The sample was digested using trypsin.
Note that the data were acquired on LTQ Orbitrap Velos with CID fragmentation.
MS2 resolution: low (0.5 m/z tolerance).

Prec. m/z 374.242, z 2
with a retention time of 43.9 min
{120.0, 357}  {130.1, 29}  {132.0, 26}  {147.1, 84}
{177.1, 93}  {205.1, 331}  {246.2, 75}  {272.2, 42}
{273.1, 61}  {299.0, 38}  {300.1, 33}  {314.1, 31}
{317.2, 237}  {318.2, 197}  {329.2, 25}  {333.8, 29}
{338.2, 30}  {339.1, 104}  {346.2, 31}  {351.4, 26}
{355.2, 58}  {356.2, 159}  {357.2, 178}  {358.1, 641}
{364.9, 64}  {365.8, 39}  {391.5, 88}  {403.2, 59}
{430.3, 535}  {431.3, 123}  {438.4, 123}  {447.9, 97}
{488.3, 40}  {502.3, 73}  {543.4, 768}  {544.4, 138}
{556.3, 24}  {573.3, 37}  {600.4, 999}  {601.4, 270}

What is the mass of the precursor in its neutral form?
Evaluating 2 × (m/z − 1.00728) gives 746.469 Da.

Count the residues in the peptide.
7 amino acid residues.

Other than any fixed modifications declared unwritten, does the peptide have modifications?
No, none to report.

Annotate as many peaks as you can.
147.1  y(1) +K
246.2  y(2) +V
317.2  y(3) +A
430.3  y(4) +L
543.4  y(5) +L
272.2  y(5)++
600.4  y(6) +G
205.1  b(2) +FG
318.2  b(3) +L
431.3  b(4) +L
502.3  b(5) +A
130.1  y(1)-NH3
177.1  a(2)
403.2  a(4)
573.3  a(6)
544.4  y(5) isotope

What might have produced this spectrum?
{"FGLLAVK": "99%"}

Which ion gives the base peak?
It is y(6) at m/z 600.4: the last 6 residues (GLLAVK), charge 1+.

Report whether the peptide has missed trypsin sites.
No missed cleavages.

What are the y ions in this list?
y1, y2, y3, y4, y5 and y6.

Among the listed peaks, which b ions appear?
b2, b3, b4 and b5.